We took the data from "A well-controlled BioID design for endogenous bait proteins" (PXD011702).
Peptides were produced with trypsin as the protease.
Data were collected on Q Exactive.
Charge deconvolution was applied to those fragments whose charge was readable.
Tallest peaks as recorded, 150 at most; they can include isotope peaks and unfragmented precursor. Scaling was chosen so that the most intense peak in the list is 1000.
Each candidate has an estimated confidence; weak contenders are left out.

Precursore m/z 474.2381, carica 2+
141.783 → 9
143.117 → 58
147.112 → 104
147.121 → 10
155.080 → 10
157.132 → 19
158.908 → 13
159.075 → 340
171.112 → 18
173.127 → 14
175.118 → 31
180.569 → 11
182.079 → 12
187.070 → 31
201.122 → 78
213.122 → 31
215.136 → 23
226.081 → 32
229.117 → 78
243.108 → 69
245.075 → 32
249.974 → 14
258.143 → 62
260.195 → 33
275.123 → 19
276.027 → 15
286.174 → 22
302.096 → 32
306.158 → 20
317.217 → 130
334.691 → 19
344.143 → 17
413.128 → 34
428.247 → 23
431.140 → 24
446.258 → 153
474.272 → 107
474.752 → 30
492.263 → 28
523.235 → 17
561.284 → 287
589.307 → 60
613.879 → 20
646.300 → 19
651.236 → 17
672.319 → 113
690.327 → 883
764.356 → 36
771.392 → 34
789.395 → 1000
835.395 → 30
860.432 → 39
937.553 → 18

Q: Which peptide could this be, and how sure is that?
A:
  SAVEDEGLK - 0.99

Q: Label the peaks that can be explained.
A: 147.112 -> y1 +K; 260.195 -> y2 +L; 317.217 -> y3 +G; 446.258 -> y4 +E; 561.284 -> y5 +D; 690.327 -> y6 +E; 789.395 -> y7 +V; 860.432 -> y8 +A; 159.075 -> b2 +SA; 258.143 -> b3 +V; 428.247 -> y4-H2O; 672.319 -> y6-H2O; 143.117 -> int(AV-CO); 171.112 -> int(AV); 187.070 -> int(EG); 201.122 -> int(VE-CO); 229.117 -> int(VE); 245.075 -> int(ED); 302.096 -> int(DEG); 344.143 -> int(VED); 431.140 -> int(EDEG)